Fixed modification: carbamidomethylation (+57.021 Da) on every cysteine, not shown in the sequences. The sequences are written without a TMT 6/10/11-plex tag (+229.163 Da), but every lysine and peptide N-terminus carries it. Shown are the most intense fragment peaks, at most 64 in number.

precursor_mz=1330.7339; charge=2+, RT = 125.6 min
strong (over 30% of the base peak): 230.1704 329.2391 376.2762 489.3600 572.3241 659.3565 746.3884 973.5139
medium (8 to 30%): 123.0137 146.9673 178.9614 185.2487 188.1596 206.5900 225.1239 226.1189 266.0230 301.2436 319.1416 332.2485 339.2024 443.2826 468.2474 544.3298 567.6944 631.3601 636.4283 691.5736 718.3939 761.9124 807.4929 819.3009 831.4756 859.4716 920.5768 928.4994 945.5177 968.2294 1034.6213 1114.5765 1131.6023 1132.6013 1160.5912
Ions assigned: y1 +K at 376.28, y2 +I at 489.36, y3 +F at 636.43, y5 +GN at 807.49, y6 +I at 920.58, y7 +N at 1034.62, b1 +V at 329.24, b2 +N at 443.28, b3 +E at 572.32, b4 +S at 659.36, b5 +S at 746.39, b6 +L at 859.47, b7 +N at 973.51, a1 at 301.24, a3 at 544.33, a4 at 631.36, a5 at 718.39, a6 at 831.48, a7 at 945.52, internal PQ at 226.12, internal GNF at 319.14, internal PQL at 339.20, internal PQLE at 468.25, intact tag at 230.17
Top hit: VNESSLNWPQLENIGNFIK
Est. probability: 99%
Modified residues: only the fixed ones
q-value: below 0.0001
Order taken from the database: W8-E12, G15-N16

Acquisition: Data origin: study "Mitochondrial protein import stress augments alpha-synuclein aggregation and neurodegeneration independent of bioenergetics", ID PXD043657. Biological source: Mus musculus. The sample: material: spinal cord, Triton X-100 insoluble fraction; extract: 0.5% Triton X-100 insoluble fraction. Proteins were cut into peptides with trypsin. The spectra were recorded on Orbitrap Fusion Lumos.